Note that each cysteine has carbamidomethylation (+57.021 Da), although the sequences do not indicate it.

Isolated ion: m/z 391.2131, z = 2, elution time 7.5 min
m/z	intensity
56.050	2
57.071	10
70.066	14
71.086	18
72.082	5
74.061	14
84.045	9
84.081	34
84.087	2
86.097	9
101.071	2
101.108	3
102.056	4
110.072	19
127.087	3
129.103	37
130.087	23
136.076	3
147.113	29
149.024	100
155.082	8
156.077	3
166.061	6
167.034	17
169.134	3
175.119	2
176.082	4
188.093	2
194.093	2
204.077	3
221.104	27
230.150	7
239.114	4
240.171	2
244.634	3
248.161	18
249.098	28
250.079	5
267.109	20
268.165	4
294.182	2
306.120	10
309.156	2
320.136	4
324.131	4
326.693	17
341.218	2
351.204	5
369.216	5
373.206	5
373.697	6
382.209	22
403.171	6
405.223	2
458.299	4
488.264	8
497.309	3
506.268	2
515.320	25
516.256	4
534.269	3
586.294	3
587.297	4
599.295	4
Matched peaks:
y1	147.113
y2	248.161
y4	458.299
y5	515.320
y6^2	326.693
b2	267.109
b3	324.131
b5	534.269
y1-H2O	129.103
y1-NH3	130.087
y2-H2O	230.150
y5-H2O	497.309
b2-H2O	249.098
b3-H2O	306.120
b4-H2O	403.171
b5-H2O	516.256
b6-H2O^2	309.156
a1	102.056
a2	239.114
p-H2O^2	382.209
internal-GP-CO	127.087
internal-GP	155.082
internal-GPL	268.165
internal-GPLT	369.216
internal-HGPL	405.223
P immonium	70.066
T immonium	74.061
E-H2O immonium	84.045
K-NH3 immonium	84.081
L/I immonium	86.097
K immonium	101.108
H immonium	110.072
Best match: EHGPLTK 99%
Mass error: -1.7 ppm
Share of listed intensity explained: 60%
Bonds covered: 5 of 6
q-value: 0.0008
Precursor neutral mass: 780.412 Da
Order not fixed by the main ion series: P4-L5

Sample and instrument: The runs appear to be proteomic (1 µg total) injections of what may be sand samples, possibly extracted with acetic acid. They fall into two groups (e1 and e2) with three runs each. Proteins were proteolysed with trypsin. Fragmentation used: HCD.